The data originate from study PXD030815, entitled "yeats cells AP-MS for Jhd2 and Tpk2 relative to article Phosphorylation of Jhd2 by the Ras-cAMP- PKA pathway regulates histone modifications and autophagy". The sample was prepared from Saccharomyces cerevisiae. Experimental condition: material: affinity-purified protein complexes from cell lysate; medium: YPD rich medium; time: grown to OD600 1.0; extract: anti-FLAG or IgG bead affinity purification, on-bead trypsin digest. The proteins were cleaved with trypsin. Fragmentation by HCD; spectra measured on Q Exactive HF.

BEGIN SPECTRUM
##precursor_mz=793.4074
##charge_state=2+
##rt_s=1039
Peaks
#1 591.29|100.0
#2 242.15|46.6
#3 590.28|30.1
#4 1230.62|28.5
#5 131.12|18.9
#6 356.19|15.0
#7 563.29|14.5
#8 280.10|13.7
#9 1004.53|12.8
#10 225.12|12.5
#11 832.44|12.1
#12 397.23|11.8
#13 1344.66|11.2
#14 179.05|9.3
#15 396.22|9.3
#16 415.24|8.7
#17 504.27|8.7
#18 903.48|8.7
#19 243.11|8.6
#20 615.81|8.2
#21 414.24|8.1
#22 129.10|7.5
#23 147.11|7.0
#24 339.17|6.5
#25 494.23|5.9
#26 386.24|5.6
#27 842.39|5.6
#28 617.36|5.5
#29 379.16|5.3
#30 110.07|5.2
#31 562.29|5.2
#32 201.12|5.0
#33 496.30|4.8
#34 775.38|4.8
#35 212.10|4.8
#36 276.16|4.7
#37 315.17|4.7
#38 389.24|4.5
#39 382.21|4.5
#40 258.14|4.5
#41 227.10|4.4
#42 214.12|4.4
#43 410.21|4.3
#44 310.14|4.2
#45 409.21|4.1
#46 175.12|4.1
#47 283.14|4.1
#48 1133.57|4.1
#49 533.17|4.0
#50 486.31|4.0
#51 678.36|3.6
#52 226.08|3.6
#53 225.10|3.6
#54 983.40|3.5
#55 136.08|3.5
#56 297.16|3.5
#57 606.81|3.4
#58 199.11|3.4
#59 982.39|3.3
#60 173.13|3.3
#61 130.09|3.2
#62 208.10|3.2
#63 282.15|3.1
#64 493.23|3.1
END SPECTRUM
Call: LQNPETASQIDIEK
Confidence in the match: 99%
Modifications: none
Formula: C67H112N18O26
Calculated monoisotopic mass: 1584.7995 Da
Explained intensity: 37%
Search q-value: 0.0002
Source protein: Clathrin heavy chain (CHC1, P22137)
Protein positions: 541-554
Organism: Saccharomyces cerevisiae
Measured neutral mass: 1584.800 Da
Cleavage: one end was not made by the enzyme
What each peak is: b2 242.15 | y11 1230.62 | b3 356.19 | y9 1004.53 | b2-17 225.12 | y7 832.44 | y12 1344.66 | y4 504.27 | y8 903.48 | y11^2 615.81 | y1-18 129.10 | y1 147.11 | b3-17 339.17 | y5 617.36 | y2 276.16 | y3 389.24 | y2-18 258.14 | y10 1133.57 | y11-18^2 606.81 | y1-17 130.09